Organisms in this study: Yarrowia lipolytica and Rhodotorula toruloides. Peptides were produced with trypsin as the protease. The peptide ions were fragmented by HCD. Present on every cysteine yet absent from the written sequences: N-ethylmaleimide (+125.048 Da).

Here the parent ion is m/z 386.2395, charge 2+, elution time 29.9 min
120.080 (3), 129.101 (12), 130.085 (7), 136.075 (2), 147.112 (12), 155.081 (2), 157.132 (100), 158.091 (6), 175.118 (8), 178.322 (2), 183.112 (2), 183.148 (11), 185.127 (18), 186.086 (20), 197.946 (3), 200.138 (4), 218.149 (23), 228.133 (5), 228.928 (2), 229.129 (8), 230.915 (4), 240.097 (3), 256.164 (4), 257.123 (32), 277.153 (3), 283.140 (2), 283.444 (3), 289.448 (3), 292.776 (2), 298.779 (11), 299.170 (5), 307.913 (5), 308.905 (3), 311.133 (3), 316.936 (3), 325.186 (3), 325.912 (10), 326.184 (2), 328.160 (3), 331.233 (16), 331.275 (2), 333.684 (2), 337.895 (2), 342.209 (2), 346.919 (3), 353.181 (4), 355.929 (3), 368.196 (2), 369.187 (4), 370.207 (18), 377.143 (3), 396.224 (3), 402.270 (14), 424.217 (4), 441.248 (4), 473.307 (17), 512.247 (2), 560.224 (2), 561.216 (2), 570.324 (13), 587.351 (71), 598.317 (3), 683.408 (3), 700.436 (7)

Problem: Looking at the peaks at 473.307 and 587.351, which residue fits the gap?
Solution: gap=114.044; residue=asparagine (N); residue mass=114.043

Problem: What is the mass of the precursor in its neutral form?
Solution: Mass (neutral) 770.464 Da, computed as (m/z − 1.00728) × 2.

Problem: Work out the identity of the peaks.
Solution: y1 +K at 147.112, y2 +A at 218.149, y3 +L at 331.233, y4 +A at 402.270, y5 +A at 473.307, y6 +N at 587.351, y7 +L at 700.436, b2 +AL at 185.127, b3 +N at 299.170, b4 +A at 370.207, b5 +A at 441.248, y1-H2O at 129.101, y1-NH3 at 130.085, y2-H2O at 200.138, y6-NH3 at 570.324, y7-NH3 at 683.408, y7-NH3(2+) at 342.209, b4-NH3 at 353.181, b5-NH3 at 424.217, a2 at 157.132, int(NA-CO) at 158.091, int(NA) at 186.086, int(LN) at 228.133, int(AAL) at 256.164, int(NAA) at 257.123

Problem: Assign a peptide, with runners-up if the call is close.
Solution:
1. ALNAALAK (confident)

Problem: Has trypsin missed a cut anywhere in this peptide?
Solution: No site was missed.

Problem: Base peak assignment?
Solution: What appears at m/z 157.132 is a2, namely the first 2 residues (AL), charge 1+, minus CO.